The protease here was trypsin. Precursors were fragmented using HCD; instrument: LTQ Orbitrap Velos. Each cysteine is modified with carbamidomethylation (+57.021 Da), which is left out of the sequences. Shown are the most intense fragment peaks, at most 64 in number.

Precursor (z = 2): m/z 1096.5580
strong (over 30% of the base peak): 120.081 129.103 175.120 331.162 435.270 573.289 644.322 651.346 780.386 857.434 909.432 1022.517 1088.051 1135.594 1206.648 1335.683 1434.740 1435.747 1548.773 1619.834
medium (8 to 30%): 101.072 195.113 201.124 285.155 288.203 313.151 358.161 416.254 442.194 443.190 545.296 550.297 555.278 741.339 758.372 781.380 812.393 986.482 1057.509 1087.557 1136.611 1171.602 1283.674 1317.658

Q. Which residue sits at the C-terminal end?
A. R = arginine.

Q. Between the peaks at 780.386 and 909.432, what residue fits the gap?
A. Gap of 129.046 observed, consistent with residue mass 129.043 for glutamine (Q) with deamidation.

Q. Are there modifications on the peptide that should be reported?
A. Yes, it has deamidation on Q13.

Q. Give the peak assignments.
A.
imm F: 120.081
y1: 175.120
internal ANV: 285.155
y2: 288.203
b3-H2O: 313.151
b3: 331.162
internal DLE: 358.161
y3: 435.270
a5: 545.296
y4: 550.297
b5-H2O: 555.278
b5: 573.289
b6: 644.322
y5: 651.346
b7-NH3: 741.339
b7: 758.372
y6: 780.386
b8: 857.434
y7: 909.432
b9: 986.482
y8: 1022.517
b10: 1057.509
p-H2O(2+): 1087.557
p-NH3(2+): 1088.051
y9: 1135.594
y10: 1206.648
b12: 1283.674
y11-H2O: 1317.658
y11: 1335.683
y12: 1434.740
y12 M+1: 1435.747
y13: 1548.773
y14: 1619.834

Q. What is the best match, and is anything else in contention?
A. KSDLEANVEALIQ(deam)ETDFLR (0.99)

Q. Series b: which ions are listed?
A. b3, b5, b6, b7, b8, b9, b10 and b12.

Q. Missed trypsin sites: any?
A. 1, C-terminal to K1.

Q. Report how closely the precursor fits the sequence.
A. The calculated value is m/z 1096.5577, and the resulting error is +0.3 ppm.

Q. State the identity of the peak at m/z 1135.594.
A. mz=1135.594; ion=y9; description=the last 9 residues (LIQETDFLR), charge 1+